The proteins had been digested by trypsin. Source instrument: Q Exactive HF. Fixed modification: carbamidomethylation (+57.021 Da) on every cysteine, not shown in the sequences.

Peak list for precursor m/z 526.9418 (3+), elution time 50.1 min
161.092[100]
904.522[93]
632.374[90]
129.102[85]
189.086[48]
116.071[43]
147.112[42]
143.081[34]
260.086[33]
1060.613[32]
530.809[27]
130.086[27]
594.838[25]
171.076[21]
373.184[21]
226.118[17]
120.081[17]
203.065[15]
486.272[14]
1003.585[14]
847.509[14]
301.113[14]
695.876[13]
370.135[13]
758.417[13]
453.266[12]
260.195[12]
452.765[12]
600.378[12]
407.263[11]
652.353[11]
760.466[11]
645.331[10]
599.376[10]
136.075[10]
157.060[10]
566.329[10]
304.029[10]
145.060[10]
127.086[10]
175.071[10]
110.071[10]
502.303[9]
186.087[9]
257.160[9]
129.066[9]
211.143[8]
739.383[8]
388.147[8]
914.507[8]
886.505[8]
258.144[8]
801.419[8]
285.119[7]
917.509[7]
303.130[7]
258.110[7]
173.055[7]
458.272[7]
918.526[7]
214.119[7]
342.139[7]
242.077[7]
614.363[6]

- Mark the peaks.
  147.11 = y1; 260.20 = y2; 407.26 = y3; 632.37 = y5; 760.47 = y6; 847.51 = y7; 904.52 = y8; 452.77 = y8^2; 1003.59 = y9; 502.30 = y9^2; 1060.61 = y10; 530.81 = y10^2; 566.33 = y11^2; 594.84 = y12^2; 652.35 = y13^2; 739.38 = y15^2; 189.09 = b2; 129.10 = y1-H2O; 130.09 = y1-NH3; 886.51 = y8-H2O; 171.08 = b2-H2O; 258.11 = b3-H2O; 161.09 = a2; 129.07 = internal GA; 145.06 = internal GS; 157.06 = internal SS-H2O; 173.06 = internal DG; 175.07 = internal SS; 186.09 = internal GAG; 203.07 = internal SD; 214.12 = internal GVG; 226.12 = internal PQ; 242.08 = internal SDG-H2O; 260.09 = internal SDG; 301.11 = internal DGAG; 373.18 = internal PQF; 486.27 = internal PQFL; 120.08 = immonium F; 453.27 = y8^2+i

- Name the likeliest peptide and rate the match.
  TSSDGAGVGSKPQFLK
Confidence: 99%

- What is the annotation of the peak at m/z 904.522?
  For m/z 904.522, the assignment is y8: the last 8 residues (GSKPQFLK), charge 1+.

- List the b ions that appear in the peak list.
  b2.